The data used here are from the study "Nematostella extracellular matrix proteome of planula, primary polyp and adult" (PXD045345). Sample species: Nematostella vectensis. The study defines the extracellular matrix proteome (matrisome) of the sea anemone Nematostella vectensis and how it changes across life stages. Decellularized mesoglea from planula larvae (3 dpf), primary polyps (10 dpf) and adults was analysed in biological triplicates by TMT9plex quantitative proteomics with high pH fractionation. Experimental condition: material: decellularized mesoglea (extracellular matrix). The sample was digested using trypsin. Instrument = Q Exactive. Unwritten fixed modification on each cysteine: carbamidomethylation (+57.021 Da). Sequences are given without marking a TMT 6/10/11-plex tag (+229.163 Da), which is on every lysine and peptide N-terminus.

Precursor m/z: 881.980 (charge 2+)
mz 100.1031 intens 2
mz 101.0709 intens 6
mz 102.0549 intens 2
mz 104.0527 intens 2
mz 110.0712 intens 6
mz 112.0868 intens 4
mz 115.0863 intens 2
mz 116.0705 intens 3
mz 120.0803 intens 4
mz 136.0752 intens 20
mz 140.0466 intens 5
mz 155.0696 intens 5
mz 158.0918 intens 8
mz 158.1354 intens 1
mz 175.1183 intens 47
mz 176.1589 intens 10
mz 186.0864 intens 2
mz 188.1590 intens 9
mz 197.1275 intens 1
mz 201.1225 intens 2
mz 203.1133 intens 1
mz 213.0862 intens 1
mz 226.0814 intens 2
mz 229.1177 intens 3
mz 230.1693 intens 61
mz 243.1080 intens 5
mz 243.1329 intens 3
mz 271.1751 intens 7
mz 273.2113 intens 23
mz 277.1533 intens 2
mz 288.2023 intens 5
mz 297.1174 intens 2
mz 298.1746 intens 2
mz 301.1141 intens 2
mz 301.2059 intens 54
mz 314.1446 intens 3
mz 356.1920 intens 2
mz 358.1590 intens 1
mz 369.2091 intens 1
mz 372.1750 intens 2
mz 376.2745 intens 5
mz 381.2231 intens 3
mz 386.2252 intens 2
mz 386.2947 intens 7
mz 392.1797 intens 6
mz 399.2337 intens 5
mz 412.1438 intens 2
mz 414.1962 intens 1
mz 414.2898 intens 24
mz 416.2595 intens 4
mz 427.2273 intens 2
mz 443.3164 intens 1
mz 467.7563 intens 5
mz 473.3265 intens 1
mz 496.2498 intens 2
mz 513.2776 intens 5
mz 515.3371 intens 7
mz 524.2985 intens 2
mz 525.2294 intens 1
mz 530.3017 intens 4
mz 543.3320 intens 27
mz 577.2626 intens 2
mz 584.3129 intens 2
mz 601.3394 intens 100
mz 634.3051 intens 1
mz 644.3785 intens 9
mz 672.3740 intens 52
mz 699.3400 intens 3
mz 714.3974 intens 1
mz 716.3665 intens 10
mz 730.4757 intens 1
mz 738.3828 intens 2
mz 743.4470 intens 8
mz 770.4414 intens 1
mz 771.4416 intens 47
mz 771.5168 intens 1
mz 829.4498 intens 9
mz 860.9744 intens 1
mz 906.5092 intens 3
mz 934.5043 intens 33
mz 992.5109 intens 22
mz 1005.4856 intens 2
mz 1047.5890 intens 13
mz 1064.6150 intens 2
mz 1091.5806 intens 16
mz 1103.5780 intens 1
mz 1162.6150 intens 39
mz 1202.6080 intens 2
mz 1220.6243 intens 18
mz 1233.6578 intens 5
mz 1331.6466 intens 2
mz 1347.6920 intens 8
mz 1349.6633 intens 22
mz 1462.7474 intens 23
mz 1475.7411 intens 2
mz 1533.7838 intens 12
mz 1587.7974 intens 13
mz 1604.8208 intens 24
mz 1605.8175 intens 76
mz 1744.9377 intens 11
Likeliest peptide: ALEEVYLDANQLR
Confidence: near certain, 99%
Modifications: only the fixed ones
Molecular formula: C75[13C]4H128N19[15N]O25
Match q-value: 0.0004
Taxon: Nematostella vectensis
Neutral mass: 1761.945 Da
Assignments:
175.1183 → y1+
288.2023 → y2+
416.2595 → y3+
530.3017 → y4+
601.3394 → y5+
716.3665 → y6+
829.4498 → y7+
992.5109 → y8+
1091.5806 → y9+
1220.6243 → y10+
1349.6633 → y11+
1462.7474 → y12+
301.2059 → b1+
414.2898 → b2+
543.3320 → b3+
672.3740 → b4+
771.4416 → b5+
934.5043 → b6+
1047.5890 → b7+
1162.6150 → b8+
1233.6578 → b9+
1347.6920 → b10+
1475.7411 → b11+
158.0918 → y1-NH3+
271.1751 → y2-NH3+
399.2337 → y3-NH3+
513.2776 → y4-NH3+
584.3129 → y5-NH3+
699.3400 → y6-NH3+
1202.6080 → y10-H2O+
1331.6466 → y11-H2O+
273.2113 → a1+
386.2947 → a2+
515.3371 → a3+
644.3785 → a4+
743.4470 → a5+
906.5092 → a6+
186.0864 → int AN
201.1225 → int EV-CO
229.1177 → int EV
243.1080 → int NQ
243.1329 → int LE
277.1533 → int YL
301.1141 → int DAN
314.1446 → int ANQ
356.1920 → int NQL
358.1590 → int EEV
372.1750 → int LEE
392.1797 → int EVY
414.1962 → int LDAN
427.2273 → int ANQL
101.0709 → imm(Q)
102.0549 → imm(E)
112.0868 → imm(R-NH3)
136.0752 → imm(Y)
230.1693 → cleaved tag